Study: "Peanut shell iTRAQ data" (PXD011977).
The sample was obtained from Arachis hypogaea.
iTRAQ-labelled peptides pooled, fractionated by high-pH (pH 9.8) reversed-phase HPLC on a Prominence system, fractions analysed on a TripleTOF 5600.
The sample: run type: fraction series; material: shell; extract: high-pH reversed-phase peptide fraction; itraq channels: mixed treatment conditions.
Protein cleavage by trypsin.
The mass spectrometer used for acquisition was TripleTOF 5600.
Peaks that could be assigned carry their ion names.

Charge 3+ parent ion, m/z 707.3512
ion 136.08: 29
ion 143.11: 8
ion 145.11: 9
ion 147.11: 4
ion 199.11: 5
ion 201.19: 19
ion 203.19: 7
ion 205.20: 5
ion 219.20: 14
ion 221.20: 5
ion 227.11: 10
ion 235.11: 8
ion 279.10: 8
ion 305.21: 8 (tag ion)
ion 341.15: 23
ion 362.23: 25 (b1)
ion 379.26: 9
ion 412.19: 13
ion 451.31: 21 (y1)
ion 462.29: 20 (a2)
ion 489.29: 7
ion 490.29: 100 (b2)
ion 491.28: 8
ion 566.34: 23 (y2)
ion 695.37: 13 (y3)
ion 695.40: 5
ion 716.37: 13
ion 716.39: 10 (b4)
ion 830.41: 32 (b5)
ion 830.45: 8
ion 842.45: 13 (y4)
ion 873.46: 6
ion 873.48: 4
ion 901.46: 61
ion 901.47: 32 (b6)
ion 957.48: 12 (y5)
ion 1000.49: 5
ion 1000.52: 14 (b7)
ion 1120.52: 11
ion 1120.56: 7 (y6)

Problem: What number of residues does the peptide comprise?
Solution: Residue count: 13.

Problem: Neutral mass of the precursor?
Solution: 2119.032 Da, found by subtracting 1.00728 from the m/z and multiplying the difference by 3.

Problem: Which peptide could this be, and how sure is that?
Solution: {"(itraq8)-GQPENAVYDFEDK(itraq8)": 0.99}

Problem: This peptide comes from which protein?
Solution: Serine hydroxymethyltransferase (Ahy_B03g061764, A0A444ZRW6), residues 266 to 278; number of other genes with the same peptide: 2.